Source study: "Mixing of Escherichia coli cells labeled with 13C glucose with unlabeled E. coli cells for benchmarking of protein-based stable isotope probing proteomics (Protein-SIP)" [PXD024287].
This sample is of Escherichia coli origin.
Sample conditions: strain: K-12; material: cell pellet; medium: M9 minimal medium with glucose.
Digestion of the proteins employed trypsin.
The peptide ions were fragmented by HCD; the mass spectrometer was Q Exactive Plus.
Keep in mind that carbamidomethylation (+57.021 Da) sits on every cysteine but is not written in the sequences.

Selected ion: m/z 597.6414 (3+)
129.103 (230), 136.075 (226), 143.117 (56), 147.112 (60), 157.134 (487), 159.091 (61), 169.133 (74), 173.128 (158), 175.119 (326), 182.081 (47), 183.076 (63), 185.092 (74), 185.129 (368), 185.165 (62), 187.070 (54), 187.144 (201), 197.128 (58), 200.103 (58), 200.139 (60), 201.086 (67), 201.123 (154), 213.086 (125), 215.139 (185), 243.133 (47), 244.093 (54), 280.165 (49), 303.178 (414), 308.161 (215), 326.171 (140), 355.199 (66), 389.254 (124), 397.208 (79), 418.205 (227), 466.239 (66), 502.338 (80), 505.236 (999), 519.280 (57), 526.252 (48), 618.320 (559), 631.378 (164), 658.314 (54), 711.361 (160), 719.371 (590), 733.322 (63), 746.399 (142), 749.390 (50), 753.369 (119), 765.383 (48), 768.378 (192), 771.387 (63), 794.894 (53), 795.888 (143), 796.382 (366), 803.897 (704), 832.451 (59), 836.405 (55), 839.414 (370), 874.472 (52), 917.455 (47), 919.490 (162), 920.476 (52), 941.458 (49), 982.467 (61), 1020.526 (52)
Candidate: LAANWPLEQDELLTR, carrying a sodium ion in place of a proton (+21.982 Da) at an undetermined site (highly likely, 90%)
Measured neutral mass: 1789.902 Da
Interpreted peaks:
m/z 803.897: y13 2+
m/z 618.320: y10 2+
m/z 157.134: a2
m/z 839.414: y14 2+
m/z 185.129: b2
m/z 175.119: y1
m/z 768.378: y12 2+
m/z 631.378: y5
m/z 711.361: y11 2+
m/z 746.399: y6
m/z 389.254: y3
m/z 502.338: y4
m/z 159.091: Imm-W
m/z 794.894: y13-H2O 2+
m/z 874.472: y7
m/z 749.390: b7-NH3
m/z 917.455: b8